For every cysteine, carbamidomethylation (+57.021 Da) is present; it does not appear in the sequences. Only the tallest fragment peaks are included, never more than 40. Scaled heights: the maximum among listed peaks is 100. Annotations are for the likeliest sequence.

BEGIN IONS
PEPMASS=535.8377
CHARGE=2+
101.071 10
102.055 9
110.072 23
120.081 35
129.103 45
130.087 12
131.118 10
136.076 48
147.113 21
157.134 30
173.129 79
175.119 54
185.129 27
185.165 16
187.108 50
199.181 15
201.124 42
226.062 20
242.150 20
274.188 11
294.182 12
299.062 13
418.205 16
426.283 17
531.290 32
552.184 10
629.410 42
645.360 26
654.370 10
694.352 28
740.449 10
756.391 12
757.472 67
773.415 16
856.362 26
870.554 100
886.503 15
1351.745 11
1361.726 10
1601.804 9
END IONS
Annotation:
- 101.071: imm. Q
- 173.129: a2
- 175.119: y1
- 201.124: b2
- 629.410: y5
- 740.449: y6-17
- 757.472: y6
- 870.554: y7
Interpretation: SIIQNVLKR
Probability correct: 99%
Could also be: nothing close
Mods: none; Calculated mass: 1069.6608 Da; Mass error: +0.1 ppm; Intensity explained: 38%; Taxon: Trypanosoma brucei; Observed mass: 1069.661 Da; Order not shown by the fragments: S1-I2, N5-K8

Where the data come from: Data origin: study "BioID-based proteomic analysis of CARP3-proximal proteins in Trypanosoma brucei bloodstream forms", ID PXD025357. The sample derives from Trypanosoma brucei. Sample details: material: cells; time: bloodstream form. The proteins were cleaved with trypsin. Source instrument: Q Exactive. Note that fragments of known charge are reported as if singly charged.